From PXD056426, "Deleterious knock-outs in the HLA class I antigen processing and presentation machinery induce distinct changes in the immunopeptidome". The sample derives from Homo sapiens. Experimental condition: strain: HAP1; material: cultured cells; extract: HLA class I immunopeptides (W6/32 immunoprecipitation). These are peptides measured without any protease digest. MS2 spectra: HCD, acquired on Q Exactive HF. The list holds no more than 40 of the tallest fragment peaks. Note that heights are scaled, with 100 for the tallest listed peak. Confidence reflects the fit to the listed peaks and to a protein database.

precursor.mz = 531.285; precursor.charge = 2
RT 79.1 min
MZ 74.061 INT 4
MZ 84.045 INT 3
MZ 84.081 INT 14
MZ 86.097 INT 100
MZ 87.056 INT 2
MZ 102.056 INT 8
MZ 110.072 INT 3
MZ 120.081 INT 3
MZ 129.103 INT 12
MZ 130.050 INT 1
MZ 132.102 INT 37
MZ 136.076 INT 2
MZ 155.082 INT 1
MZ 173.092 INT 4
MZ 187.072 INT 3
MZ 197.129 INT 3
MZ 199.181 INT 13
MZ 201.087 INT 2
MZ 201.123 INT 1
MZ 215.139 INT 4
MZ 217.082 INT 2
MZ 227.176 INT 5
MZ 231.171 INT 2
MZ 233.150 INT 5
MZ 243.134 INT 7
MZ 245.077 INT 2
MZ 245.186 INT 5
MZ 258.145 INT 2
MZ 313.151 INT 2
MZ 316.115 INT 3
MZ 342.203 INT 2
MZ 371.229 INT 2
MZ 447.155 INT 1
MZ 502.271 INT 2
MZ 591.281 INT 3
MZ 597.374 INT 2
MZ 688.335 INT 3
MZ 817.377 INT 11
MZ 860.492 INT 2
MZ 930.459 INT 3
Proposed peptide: KELMGEEIL
Confidence in the match: 99%
Modifications: none | Chemical formula: C46H80N10O16S | Calculated monoisotopic mass: 1060.5474 Da | Matched intensity: 74% | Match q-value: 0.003 | Protein: Leucine--tRNA ligase, cytoplasmic (LARS1, Q9P2J5) | Location: 350-358 | Observed mass: 1060.555 Da
Peak annotations:
- 84.045: Imm-E-H2O
- 84.081: Imm-K-NH3
- 86.097: Imm-L/I
- 102.056: Imm-E
- 132.102: y1
- 187.072: GE internal
- 215.139: EL-CO internal
- 227.176: y2-H2O
- 243.134: EL internal
- 245.186: y2
- 258.145: b2
- 316.115: GEE internal
- 371.229: b3
- 447.155: MGEE internal
- 502.271: b4
- 688.335: b6
- 817.377: b7
- 930.459: b8